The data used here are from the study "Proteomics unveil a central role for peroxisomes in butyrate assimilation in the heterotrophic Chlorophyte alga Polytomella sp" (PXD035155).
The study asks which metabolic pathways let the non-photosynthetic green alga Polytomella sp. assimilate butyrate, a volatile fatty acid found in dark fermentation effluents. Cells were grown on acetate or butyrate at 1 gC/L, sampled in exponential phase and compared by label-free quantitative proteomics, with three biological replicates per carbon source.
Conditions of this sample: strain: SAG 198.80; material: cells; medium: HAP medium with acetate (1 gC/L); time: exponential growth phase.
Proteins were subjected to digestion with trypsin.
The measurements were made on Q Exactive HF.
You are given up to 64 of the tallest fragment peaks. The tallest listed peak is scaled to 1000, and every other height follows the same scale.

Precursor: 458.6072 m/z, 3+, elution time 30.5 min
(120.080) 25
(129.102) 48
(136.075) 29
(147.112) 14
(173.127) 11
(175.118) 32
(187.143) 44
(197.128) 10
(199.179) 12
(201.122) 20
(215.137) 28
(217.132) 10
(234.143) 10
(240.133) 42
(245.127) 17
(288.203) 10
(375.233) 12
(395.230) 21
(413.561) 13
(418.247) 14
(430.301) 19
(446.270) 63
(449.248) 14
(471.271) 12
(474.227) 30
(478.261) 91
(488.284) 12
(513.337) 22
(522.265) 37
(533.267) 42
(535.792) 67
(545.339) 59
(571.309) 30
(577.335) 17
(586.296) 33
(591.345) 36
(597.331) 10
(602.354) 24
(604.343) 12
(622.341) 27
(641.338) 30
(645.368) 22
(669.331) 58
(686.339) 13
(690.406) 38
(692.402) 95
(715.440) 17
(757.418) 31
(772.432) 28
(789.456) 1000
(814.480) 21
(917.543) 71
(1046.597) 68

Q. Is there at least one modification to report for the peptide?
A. No, none to report.

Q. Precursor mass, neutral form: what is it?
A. With 1.00728 as the proton mass, (m/z − 1.00728) × 3 = 1372.800 Da.

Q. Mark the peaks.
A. {"175.118": "y1 +R", "288.203": "y2 +L", "375.233": "y3 +S", "446.270": "y4 +A", "545.339": "y5 +V", "692.402": "y6 +F", "789.456": "y7 +P", "395.230": "y7 2+", "917.543": "y8 +K", "1046.597": "y9 +E", "215.137": "b2 +LT", "772.432": "y7-NH3", "622.341": "y11-NH3 2+", "197.128": "b2-H2O", "591.345": "b11-H2O 2+", "187.143": "a2", "173.127": "SL-CO internal", "201.122": "SL internal", "217.132": "PF-CO internal", "245.127": "PF internal", "120.080": "F immonium"}

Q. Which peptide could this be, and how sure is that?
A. LTLEKPFVASLR, probability 0.99

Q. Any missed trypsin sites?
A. There are none.

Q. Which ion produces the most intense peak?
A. The peak at m/z 789.456 is y7: the last 7 residues (PFVASLR), charge 1+.

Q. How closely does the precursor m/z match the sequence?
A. The computed m/z is 458.6099; the error is therefore -5.9 ppm.